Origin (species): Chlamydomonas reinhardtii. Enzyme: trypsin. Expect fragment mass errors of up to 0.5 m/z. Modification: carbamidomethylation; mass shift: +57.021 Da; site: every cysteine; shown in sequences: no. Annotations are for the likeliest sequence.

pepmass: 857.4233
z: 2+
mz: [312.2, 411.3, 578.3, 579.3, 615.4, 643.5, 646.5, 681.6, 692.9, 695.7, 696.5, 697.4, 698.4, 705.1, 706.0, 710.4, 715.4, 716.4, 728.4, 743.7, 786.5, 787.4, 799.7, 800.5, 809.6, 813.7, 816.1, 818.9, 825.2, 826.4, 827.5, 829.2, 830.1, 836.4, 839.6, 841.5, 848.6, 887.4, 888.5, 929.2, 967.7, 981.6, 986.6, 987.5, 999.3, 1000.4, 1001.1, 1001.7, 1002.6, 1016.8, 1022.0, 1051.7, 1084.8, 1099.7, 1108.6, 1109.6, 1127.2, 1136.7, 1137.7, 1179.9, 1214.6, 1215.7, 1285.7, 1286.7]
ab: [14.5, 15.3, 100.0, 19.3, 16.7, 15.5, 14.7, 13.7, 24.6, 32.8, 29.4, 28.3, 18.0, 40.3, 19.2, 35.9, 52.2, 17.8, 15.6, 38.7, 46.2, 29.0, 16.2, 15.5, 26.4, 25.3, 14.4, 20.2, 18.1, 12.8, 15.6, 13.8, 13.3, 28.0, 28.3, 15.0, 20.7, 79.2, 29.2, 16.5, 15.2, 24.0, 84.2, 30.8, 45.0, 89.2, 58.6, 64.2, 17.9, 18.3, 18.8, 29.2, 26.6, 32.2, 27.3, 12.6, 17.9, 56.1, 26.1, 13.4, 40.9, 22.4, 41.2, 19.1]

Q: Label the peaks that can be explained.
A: 312.2 b3-18, 411.3 b4-18, 578.3 y5, 579.3 y5 isotope, 615.4 b6, 643.5 y12^2, 692.9 y13^2, 710.4 b7-18, 715.4 y6, 716.4 y6 isotope, 728.4 b7, 743.7 y14^2, 786.5 y7, 787.4 y7 isotope, 809.6 b8-18, 827.5 b8, 848.6 parent-18^2, 887.4 y8, 888.5 y8 isotope, 981.6 b10-18, 986.6 y9, 987.5 y9 isotope, 1099.7 y10, 1136.7 b11, 1137.7 b11 isotope, 1214.6 y11, 1285.7 y12, 1286.7 y12 isotope

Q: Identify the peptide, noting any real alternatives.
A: DLTVADIVTAHPSCSK
P(correct): 99%